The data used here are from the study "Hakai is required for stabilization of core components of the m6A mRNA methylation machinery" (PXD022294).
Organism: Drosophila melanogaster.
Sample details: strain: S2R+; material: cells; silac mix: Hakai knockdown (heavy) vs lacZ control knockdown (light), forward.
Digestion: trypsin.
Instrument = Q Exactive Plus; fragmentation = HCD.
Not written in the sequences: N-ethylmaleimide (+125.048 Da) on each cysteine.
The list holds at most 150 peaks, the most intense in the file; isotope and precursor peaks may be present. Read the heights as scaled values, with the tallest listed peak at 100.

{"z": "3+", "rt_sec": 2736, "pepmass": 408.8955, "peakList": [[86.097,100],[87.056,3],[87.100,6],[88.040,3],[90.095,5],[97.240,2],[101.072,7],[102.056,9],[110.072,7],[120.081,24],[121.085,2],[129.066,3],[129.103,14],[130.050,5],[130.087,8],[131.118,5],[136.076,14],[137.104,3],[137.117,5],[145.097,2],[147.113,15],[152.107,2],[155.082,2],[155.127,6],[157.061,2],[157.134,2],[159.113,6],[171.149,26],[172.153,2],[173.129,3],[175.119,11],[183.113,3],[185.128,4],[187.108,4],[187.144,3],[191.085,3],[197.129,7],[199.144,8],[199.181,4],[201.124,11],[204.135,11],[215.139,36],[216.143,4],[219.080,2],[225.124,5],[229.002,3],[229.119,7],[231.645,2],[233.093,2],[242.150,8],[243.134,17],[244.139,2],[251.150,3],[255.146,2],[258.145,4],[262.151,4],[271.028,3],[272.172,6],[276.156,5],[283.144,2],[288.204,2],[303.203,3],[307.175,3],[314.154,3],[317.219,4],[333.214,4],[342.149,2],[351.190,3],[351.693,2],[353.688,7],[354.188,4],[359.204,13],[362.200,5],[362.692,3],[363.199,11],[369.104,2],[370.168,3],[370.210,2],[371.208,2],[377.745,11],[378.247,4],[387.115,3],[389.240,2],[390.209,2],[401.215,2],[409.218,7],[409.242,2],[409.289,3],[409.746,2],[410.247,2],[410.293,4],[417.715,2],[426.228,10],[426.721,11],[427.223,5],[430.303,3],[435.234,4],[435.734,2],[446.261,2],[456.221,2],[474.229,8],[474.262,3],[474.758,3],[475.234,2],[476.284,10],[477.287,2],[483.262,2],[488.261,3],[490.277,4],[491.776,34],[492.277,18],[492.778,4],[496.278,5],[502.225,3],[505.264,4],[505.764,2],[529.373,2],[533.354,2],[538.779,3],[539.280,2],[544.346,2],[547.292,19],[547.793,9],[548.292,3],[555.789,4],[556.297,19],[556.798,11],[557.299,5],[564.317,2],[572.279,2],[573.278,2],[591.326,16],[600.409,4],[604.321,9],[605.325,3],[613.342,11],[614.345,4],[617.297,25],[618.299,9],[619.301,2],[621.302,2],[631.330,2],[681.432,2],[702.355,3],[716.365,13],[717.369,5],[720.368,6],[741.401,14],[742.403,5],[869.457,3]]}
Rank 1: LELQQHLTSR (99%)
Modifications: none | Monoisotopic mass: 1223.6622 Da | Precursor mass error: +2.0 ppm | Bond coverage: 9 of 9 | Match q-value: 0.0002 | Organism: Drosophila melanogaster | Neutral mass: 1223.665 Da
Fragment ions: 86.097 [immonium L/I], 215.139 [a2+], 491.776 [y8++], 556.297 [y9++], 547.292 [y9-H2O++], 492.277 [y8++ isotope], 243.134 [b2+], 741.401 [y6+], 556.798 [y9++ isotope], 175.119 [y1+], 426.721 [y7-NH3++], 613.342 [y5+], 363.199 [y3+], 426.228 [y7-H2O++], 476.284 [y4+], 102.056 [immonium E], 547.793 [y9-H2O++ isotope], 242.150 [internal-LQ], 101.072 [immonium Q], 110.072 [immonium H], 87.100 [immonium L/I isotope], 362.200 [y6-H2O++], 742.403 [y6+ isotope], 427.223 [y7-NH3++ isotope], 225.124 [b2-H2O+], 557.299 [y9++ 2nd isotope], 435.234 [y7++], 216.143 [a2+ isotope], 262.151 [y2+], 492.778 [y8++ 2nd isotope], 614.345 [y5+ isotope], 362.692 [y6-NH3++], 548.292 [y9-H2O++ 2nd isotope], 307.175 [y5++], 251.150 [internal-HL], 869.457 [y7+], 244.139 [y2-H2O+], 371.208 [y6++], 477.287 [y4+ isotope], 435.734 [y7++ isotope], 370.210 [internal-LQQ], 483.262 [y8-NH3++]
Likely interfering peptide: IRGYNFDSPR (3+, m/z 408.88): 272.172 [y2+], 359.204 [y3+], 474.229 [y4+], 490.277 [b4+], 604.321 [b5+], 621.302 [y5+]